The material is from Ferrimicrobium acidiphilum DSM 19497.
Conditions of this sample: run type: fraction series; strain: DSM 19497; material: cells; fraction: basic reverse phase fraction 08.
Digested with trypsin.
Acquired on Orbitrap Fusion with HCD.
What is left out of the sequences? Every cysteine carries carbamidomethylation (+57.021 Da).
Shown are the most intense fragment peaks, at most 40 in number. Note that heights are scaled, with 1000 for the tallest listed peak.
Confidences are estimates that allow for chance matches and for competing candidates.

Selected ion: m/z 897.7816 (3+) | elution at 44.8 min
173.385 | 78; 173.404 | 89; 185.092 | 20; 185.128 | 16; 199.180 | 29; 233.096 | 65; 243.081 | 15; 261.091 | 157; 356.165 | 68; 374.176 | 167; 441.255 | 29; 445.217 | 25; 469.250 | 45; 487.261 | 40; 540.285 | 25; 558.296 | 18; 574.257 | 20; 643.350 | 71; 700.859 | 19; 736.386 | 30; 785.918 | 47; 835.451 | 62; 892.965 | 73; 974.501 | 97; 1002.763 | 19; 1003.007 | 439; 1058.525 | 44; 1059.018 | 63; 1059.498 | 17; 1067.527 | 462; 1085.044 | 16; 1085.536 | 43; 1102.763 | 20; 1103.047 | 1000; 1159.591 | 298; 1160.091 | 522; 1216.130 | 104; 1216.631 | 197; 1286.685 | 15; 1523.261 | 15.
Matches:
- EMLIAEGYDVVADLGRGDEALEAVR [99%]
Molecular formula: C115H187N31O41S
Error: +0.3 ppm
Bond coverage: 12 of 24
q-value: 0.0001
From protein: Putative transcriptional regulatory protein pdtaR (pdtaR, A0A0D8FS13)
Taxon: Ferrimicrobium acidiphilum
Measured neutral mass: 2690.323 Da
Marked peaks: 185.128 internal IA, 233.096 a2, 243.081 b2-H2O, 261.091 b2, 356.165 b3-H2O, 374.176 b3, 469.250 b4-H2O, 487.261 b4, 540.285 b5-H2O, 558.296 b5, 643.350 y12++, 700.859 y13++, 736.386 y14++, 785.918 y15++, 835.451 y16++, 892.965 y17++, 974.501 y18++, 1003.007 y19++, 1058.525 y20-H2O++, 1059.018 y20-NH3++, 1067.527 y20++, 1103.047 y21++, 1159.591 y22++, 1160.091 y22++ 13C, 1216.130 y23++, 1216.631 y23++ 13C